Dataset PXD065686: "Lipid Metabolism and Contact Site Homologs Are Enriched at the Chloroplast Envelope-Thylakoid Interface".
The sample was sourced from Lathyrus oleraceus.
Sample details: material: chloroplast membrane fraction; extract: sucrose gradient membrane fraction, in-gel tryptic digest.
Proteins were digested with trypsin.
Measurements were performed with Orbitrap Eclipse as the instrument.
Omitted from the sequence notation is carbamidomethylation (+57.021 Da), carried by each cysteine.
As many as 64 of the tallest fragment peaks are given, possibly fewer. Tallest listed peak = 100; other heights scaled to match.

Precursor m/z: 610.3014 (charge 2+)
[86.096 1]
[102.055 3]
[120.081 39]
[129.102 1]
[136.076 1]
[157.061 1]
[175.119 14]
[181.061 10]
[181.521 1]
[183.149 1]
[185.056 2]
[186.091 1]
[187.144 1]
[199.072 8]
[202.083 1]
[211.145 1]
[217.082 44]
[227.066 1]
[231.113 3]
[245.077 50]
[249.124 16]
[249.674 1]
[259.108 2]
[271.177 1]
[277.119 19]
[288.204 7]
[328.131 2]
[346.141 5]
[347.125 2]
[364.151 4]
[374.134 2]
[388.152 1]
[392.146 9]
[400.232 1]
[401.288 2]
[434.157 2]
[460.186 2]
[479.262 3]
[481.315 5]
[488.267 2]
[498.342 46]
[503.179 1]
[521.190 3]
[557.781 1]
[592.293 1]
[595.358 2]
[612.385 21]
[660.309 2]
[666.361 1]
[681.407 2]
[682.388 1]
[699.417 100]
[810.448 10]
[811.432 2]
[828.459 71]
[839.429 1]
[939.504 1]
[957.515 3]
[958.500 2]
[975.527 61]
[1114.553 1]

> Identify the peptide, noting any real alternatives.
DEFESNPLLR
ID confidence: very strong
Alternative assignments: none

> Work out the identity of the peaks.
y_6 at 699.417, y_7 at 828.459, y_8 at 975.527, b_2 at 245.077, y_4 at 498.342, a_2 at 217.082, imm F at 120.081, y_5 at 612.385, int(EF) at 277.119, int(EF-CO) at 249.124, y_1 at 175.119, y_7-H2O at 810.448, b_3 at 392.146, y_2 at 288.204, y_4-NH3 at 481.315, a_3 at 364.151, y_8-H2O²⁺ at 479.262, imm E at 102.055, b_4 at 521.190, y_8-H2O at 957.515, b_3-H2O at 374.134, y_8²⁺ at 488.267, y_7-NH3 at 811.432, y_3 at 401.288, y_5-NH3 at 595.358, int(EF-H2O) at 259.108, y_8-NH3 at 958.500, y_6-H2O at 681.407, imm L/I at 86.096, y_6-NH3 at 682.388, int(PL-CO) at 183.149, y_2-NH3 at 271.177, int(SN) at 202.083, b_4-H2O at 503.179, int(PL) at 211.145, b_2-H2O at 227.066

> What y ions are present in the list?
y1, y2, y3, y4, y5, y6, y7 and y8.

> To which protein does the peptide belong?
Omega-6 fatty acid desaturase (KIW84_040250, A0A9D4X867, Pisum sativum), residues 327 to 336.

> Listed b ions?
b2, b3 and b4.

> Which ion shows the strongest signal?
The ion at m/z 699.417 is y_6, corresponding to the last 6 residues (SNPLLR), charge 1+.